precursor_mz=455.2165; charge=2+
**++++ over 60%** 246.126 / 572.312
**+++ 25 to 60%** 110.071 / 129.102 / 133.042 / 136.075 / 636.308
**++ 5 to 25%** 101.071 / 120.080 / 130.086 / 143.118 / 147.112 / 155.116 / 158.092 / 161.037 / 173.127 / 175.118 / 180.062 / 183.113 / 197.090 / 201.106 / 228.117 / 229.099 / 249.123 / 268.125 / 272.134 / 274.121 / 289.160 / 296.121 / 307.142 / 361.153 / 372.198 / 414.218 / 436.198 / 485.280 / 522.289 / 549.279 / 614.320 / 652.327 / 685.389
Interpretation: C[+57.0215]ISIM[+15.9949]NR [0.99]
Chemical formula: C35H64N12O12S2; Calculated monoisotopic mass: 908.4208 Da; Precursor error: -2.6 ppm; Bond coverage: 5 of 6; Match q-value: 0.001; Source protein: Fatty acid synthase subunit alpha (DASC09_027220, A0AAV5QKT0)
What each peak is:
133.042 → a1
158.092 → y1-NH3
175.118 → y1
246.126 → a2
272.134 → y2-NH3
274.121 → b2
289.160 → y2
361.153 → b3
372.198 → y3-CH4SO
436.198 → y3
485.280 → y4-CH4SO
549.279 → y4
572.312 → y5-CH4SO
636.308 → y5

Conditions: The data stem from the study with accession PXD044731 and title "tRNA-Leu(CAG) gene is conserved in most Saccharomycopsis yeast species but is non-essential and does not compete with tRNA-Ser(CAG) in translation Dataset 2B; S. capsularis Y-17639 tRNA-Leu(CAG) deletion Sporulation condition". Sample: Saccharomycopsis capsularis. Sample conditions: strain: NRRL Y-17639; genotype: tRNA-Leu(CAG) deletion; material: cells; treatment: sporulation condition; medium: YM agar; time: 24 days at 25 °C. The protease here was trypsin. How were the spectra acquired? On Q Exactive, using HCD.